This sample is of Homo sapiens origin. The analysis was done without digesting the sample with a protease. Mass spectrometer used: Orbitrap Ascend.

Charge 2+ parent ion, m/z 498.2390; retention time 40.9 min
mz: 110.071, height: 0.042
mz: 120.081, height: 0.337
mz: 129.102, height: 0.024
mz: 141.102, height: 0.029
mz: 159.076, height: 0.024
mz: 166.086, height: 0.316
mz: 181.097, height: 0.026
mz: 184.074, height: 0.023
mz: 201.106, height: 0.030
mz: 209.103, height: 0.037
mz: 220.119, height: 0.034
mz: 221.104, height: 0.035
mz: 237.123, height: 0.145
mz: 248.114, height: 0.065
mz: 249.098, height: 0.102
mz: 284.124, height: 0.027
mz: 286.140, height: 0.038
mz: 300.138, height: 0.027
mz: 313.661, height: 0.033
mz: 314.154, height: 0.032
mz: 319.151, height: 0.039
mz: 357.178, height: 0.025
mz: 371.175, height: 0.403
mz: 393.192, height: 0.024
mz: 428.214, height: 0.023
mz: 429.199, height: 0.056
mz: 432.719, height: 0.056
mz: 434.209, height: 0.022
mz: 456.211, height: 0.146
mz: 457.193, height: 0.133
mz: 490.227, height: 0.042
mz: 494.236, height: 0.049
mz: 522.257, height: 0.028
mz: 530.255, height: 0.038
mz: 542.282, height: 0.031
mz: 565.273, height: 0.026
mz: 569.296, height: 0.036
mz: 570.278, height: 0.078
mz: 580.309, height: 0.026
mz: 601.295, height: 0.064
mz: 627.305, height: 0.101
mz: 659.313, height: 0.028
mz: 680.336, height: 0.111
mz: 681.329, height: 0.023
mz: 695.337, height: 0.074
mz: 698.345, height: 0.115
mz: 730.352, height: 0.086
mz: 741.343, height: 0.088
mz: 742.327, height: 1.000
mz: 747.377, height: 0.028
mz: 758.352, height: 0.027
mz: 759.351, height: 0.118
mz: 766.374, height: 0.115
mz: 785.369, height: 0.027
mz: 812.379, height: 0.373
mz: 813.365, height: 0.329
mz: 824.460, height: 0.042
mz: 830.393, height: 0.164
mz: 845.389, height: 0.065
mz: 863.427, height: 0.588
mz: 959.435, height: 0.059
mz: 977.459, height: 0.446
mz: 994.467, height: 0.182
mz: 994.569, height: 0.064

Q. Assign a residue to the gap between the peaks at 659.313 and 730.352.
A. The spacing of 71.039 matches alanine (A), whose residue mass is 71.037.

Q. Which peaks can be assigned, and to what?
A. 166.086: y1, 237.123: y2, 522.257: y5, 659.313: y6, 730.352: y7, 434.209: y8 2+, 759.351: b7, 830.393: b8, 248.114: b2-H2O, 249.098: b2-NH3, 319.151: b3-H2O, 456.211: b4-H2O, 457.193: b4-NH3, 569.296: b5-H2O, 570.278: b5-NH3, 627.305: b6-NH3, 313.661: b6-H2O 2+, 314.154: b6-NH3 2+, 741.343: b7-H2O, 742.327: b7-NH3, 371.175: b7-H2O 2+, 812.379: b8-H2O, 813.365: b8-NH3, 209.103: HA internal, 286.140: LGD internal, 357.178: LGDA internal, 110.071: imm(H), 120.081: imm(F)

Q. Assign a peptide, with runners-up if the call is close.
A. {"QHAHLGDAF": 0.99}
Looks chimeric with: MPADTNKAF, charge 2, m/z 497.74; its peaks: 300.138: b3, 580.309: y5, 695.337: y6, 758.352: b7, 766.374: y7, 863.427: y8